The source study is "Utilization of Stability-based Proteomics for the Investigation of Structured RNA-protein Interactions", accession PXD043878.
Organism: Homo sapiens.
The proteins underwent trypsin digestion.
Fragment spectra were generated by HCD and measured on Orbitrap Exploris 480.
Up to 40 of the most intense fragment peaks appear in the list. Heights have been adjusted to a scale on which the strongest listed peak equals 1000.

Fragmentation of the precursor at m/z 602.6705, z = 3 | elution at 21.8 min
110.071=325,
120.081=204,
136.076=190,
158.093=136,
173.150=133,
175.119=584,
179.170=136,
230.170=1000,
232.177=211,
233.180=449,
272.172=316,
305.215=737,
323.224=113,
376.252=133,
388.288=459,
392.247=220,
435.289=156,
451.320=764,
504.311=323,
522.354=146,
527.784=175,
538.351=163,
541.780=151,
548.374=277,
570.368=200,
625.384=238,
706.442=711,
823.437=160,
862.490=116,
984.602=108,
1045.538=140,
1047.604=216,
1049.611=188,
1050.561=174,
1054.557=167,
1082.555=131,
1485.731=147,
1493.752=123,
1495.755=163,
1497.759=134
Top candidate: (+304.21)-SRGFSNEVSSK(+304.21) [very strong]
Mods: a TMTpro tag on the N-terminus and a TMTpro tag on K11 | Formula: C65[13C]14H130N18[15N]4O25 | Calculated mass: 1804.9929 Da | Error: -1.8 ppm | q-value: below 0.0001 | From protein: Nuclear speckle splicing regulatory protein 1 (NSRP1, Q9H0G5) | Protein positions: 214-224 | Measured neutral mass: 1804.990 Da
Fragment matches: [(120.081, "Imm-F"), (305.215, "tag ion"), (392.247, "b1"), (451.320, "y1"), (527.784, "y7^2+"), (538.351, "y2"), (541.780, "b7^2+"), (625.384, "y3"), (706.442, "y4-H2O"), (1054.557, "a7"), (1082.555, "b7")]